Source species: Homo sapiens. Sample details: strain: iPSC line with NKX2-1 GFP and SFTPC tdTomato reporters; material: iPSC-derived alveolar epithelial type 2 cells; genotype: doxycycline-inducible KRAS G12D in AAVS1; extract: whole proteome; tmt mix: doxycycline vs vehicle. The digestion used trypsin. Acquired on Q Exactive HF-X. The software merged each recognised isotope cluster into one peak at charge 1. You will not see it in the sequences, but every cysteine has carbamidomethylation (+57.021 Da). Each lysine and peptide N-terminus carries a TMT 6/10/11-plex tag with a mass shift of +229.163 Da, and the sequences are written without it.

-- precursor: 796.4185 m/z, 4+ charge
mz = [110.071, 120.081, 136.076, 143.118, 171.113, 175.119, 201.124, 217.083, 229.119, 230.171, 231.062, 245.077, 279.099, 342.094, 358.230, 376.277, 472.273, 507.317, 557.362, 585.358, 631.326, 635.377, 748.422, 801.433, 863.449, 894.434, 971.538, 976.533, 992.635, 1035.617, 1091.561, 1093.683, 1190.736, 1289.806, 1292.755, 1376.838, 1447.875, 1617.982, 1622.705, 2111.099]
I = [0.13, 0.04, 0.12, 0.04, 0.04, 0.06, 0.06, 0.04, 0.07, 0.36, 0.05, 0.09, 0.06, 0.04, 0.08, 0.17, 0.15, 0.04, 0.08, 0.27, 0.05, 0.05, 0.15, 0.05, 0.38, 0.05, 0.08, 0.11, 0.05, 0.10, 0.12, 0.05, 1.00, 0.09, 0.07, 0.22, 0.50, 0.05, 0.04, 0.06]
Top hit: QNLYDLDEDDDGIASVPTKQMK (confidence 0.99)
Modified residues: only the fixed ones; Error: +0.9 ppm; Backbone bonds with an ion: 18 of 21; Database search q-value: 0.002; Protein match: Polymerase delta-interacting protein 3 (POLDIP3, Q9BY77); Location: 179-200; Measured neutral mass: 3181.645 Da; Residues the ladder does not order: E8-D11
Peaks accounted for:
ion	m/z
imm Y	136.076
internal GI-28	143.118
internal GI	171.113
internal DL-28	201.124
internal DE-28	217.083
internal DL	229.119
tag ion	230.171
internal DD	231.062
internal DE	245.077
internal YD	279.099
b1	358.230
y1	376.277
b2	472.273
y2	507.317
a3	557.362
b3	585.358
y3	635.377
b4	748.422
b5	863.449
b6	976.533
y4	992.635
b7	1091.561
y5	1093.683
y6	1190.736
y7	1289.806
y8	1376.838
y9	1447.875
y11	1617.982
b12	1622.705